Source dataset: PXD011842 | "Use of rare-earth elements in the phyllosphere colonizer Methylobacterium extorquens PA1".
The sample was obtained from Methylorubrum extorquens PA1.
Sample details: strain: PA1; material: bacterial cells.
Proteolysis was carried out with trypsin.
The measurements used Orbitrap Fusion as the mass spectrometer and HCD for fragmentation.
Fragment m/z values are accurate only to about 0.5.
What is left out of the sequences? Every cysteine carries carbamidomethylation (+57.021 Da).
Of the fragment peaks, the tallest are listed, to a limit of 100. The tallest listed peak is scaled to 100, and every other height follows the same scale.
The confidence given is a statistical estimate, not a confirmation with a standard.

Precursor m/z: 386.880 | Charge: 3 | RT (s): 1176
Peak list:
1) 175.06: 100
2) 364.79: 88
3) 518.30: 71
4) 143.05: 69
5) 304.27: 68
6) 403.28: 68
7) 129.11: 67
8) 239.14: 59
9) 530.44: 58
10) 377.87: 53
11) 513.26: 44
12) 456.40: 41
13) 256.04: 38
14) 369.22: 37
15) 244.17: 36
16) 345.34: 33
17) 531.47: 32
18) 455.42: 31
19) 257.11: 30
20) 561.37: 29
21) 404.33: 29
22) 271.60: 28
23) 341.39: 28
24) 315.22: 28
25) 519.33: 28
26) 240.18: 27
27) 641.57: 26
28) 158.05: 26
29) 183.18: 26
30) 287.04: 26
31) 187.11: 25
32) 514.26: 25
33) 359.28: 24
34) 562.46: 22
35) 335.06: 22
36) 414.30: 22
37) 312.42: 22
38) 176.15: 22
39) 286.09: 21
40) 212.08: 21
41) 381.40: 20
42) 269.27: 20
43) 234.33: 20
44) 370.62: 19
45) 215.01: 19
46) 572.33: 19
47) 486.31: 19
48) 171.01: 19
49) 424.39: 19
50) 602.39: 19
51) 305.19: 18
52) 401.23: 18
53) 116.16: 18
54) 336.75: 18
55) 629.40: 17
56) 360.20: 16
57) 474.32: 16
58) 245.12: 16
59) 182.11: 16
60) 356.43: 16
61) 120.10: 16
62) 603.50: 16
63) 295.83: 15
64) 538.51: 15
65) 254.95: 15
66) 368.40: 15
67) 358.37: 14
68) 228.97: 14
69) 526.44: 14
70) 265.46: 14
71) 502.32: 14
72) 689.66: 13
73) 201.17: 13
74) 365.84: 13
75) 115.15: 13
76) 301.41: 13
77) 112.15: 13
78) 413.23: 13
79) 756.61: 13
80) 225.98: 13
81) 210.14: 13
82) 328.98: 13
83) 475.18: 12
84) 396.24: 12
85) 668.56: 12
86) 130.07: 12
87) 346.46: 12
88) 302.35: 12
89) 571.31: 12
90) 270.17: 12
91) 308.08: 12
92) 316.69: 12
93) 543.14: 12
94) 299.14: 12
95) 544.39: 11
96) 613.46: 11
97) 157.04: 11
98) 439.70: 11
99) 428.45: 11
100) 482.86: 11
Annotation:
y(1): 175.06
y(2): 304.27
y(3): 403.28
y(4): 518.30
y(9) 2+: 530.44
b(2): 256.04
b(3): 369.22
b(4): 456.40
b(5): 513.26
b(8) 2+: 428.45
y(4) isotope: 519.33
Likeliest peptide: VRLSGQDVER - 99%
Modifications: none
Molecular formula: C47H83N17O17
Calculated monoisotopic mass: 1157.6153 Da
Bond coverage: 9 of 9
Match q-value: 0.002
Measured neutral mass: 1157.618 Da